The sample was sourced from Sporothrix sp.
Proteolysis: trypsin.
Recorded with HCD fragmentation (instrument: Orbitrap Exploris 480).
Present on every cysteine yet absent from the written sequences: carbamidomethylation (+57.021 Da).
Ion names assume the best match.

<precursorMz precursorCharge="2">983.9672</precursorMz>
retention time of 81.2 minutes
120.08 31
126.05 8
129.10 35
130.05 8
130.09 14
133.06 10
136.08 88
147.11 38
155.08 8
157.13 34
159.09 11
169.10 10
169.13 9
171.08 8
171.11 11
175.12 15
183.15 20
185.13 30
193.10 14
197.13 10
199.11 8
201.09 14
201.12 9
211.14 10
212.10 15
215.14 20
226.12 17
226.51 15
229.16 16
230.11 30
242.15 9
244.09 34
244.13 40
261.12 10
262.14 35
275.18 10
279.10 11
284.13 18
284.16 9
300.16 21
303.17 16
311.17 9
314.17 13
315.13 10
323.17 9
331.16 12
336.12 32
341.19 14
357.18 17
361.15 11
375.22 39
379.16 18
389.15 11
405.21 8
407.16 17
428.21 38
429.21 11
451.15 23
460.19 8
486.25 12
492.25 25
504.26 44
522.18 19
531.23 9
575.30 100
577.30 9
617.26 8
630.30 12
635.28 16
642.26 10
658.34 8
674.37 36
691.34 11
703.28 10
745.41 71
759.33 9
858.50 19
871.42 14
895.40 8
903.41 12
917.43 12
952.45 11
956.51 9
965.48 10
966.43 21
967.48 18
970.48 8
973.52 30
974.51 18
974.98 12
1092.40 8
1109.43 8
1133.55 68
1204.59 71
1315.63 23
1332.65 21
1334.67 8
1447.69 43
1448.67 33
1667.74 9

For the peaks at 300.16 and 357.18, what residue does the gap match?
A gap of 57.02 fits glycine (G), residue mass 57.02.

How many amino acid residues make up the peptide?
It contains 18 residues.

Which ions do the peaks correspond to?
y1+ +K 147.11
y2+ +D 262.14
y3+ +L 375.22
y4+ +E 504.26
y5+ +A 575.30
y6+ +V 674.37
y7+ +A 745.41
y8+ +I 858.50
y9+ +D 973.52
y10+ +C 1133.55
y11+ +A 1204.59
y12+ +Q 1332.65
y13+ +D 1447.69
y15+ +GY 1667.74
b2+ +IA 185.13
b3+ +D 300.16
b4+ +G 357.18
b6+ +YD 635.28
b10+ 1109.43
y1-H2O+ 129.10
y1-NH3+ 130.09
y2-H2O+ 244.13
y4-H2O+ 486.25
y12-NH3+ 1315.63
b6-H2O+ 617.26
b10-NH3+ 1092.40
a2+ 157.13
internal AV 171.11
internal AE 201.09
internal AVA 242.15
internal DQ 244.09
internal YD 279.10
internal AEL 314.17
internal DQA 315.13
internal DGY 336.12
internal YDQ 407.16
internal DGYD 451.15
internal ACDI 460.19
Imm-Y 136.08

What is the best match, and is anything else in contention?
{"IADGYDQACDIAVAELDK": "90%"}

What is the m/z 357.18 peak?
Peak m/z 357.18 -> b4+: the first 4 residues (IADG), charge 1+.

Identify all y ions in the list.
y1, y2, y3, y4, y5, y6, y7, y8, y9, y10, y11, y12, y13 and y15.

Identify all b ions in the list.
b2, b3, b4, b6 and b10.

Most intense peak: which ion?
That peak, m/z 575.30, is y5+: the last 5 residues (AELDK), charge 1+.